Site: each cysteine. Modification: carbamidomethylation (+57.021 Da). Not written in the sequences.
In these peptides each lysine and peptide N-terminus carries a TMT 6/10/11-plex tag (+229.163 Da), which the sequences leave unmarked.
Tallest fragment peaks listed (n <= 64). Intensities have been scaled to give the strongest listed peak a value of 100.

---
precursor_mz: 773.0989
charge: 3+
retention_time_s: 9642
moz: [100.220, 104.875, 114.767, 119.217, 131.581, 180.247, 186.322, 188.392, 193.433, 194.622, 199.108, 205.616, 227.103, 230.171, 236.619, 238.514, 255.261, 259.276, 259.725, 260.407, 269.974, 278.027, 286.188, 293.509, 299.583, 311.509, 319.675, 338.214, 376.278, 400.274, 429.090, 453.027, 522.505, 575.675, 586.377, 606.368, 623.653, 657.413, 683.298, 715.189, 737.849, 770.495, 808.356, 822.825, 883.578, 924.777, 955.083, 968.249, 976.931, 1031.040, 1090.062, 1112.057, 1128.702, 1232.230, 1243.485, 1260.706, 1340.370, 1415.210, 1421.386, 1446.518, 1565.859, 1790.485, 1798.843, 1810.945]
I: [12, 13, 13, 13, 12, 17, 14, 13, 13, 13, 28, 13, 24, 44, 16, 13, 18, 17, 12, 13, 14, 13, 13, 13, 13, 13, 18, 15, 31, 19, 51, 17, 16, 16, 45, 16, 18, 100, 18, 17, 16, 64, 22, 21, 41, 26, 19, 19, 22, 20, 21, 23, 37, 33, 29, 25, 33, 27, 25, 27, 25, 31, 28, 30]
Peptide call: GIVSALLVPEMNEEETK, probability 0.90
Mods: only the fixed ones | Formula: C96[13C]8H175N21[15N]2O33S | Calculated monoisotopic mass: 2316.2652 Da | Mass error: +4.2 ppm | Intensity explained: 26% | Bonds covered: 7 of 16 | Source protein: Vitellogenin domain-containing protein (A0A3Q2C9I7) | Protein's organism: Cyprinodon variegatus | Observed mass: 2316.275 Da | Order not shown by the fragments: G1-I2, V3-S4, V8-E14, E15-T16
Matched peaks: intact tag = 230.171, y1 = 376.278, b2 = 400.274, b4 = 586.377, y3 = 606.368, b5 = 657.413, b6 = 770.495, b7 = 883.578, b13-NH3 = 1565.859

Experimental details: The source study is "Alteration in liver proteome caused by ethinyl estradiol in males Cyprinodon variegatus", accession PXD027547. Organism of origin: Cyprinodon variegatus. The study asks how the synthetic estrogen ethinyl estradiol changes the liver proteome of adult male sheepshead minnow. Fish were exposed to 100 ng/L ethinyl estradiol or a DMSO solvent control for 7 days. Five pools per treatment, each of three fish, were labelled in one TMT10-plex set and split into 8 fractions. Conditions of this sample: run type: fraction series; material: liver; sex: male; TMT mix: 5 ethinyl estradiol 100 ng/L pools and 5 solvent control (DMSO) pools; time: 7 days exposure. The protein sample was treated with trypsin for digestion. The mass spectrometer was LTQ Orbitrap Elite.